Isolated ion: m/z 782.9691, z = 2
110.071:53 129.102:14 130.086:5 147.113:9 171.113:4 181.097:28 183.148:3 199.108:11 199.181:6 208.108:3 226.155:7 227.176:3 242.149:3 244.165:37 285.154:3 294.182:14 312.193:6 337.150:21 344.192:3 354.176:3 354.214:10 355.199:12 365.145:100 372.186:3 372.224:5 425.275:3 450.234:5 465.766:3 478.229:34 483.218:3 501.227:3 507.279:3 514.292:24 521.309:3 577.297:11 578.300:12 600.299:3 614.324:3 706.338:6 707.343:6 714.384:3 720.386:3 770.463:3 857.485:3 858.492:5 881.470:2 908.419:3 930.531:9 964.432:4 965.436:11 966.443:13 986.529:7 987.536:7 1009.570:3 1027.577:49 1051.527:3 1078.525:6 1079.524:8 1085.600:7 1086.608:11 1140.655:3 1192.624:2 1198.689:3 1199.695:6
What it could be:
1. LIPTLPPLNVSTTAK	confident
Mods: none | Calculated mass: 1563.9236 Da | Precursor error: +0.0 ppm | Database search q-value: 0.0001 | Residues whose order the peaks leave open: P3-T4, P7-L8, N9-V10, S11-A14
Identified fragments:
110.071 53 none
129.102 14 y1-H2O
130.086 5 y1-NH3
147.113 9 y1
171.113 4 none
181.097 28 none
183.148 3 none
199.108 11 none
199.181 6 a2
208.108 3 none
226.155 7 none
227.176 3 b2
242.149 3 none
244.165 37 none
285.154 3 none
294.182 14 none
312.193 6 none
337.150 21 none
344.192 3 none
354.176 3 none
354.214 10 none
355.199 12 none
365.145 100 none
372.186 3 none
372.224 5 none
425.275 3 b4
450.234 5 none
465.766 3 y9^2
478.229 34 none
483.218 3 none
501.227 3 none
507.279 3 y5
514.292 24 y10^2
521.309 3 none
577.297 11 none
578.300 12 none
600.299 3 none
614.324 3 none
706.338 6 none
707.343 6 none
714.384 3 none
720.386 3 y7
770.463 3 none
857.485 3 none
858.492 5 none
881.470 2 none
908.419 3 none
930.531 9 y9
964.432 4 none
965.436 11 none
966.443 13 none
986.529 7 none
987.536 7 none
1009.570 3 y10-H2O
1027.577 49 y10
1051.527 3 none
1078.525 6 none
1079.524 8 none
1085.600 7 none
1086.608 11 none
1140.655 3 y11
1192.624 2 none
1198.689 3 none
1199.695 6 none

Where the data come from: The origin of the sample is Arabidopsis thaliana. Conditions of this sample: treatment: bait: anti-FLAG immunoprecipitation; extract: anti-FLAG immunoprecipitate. The digest was prepared with trypsin. The fragmentation method was HCD, and the measurements were made on Q Exactive.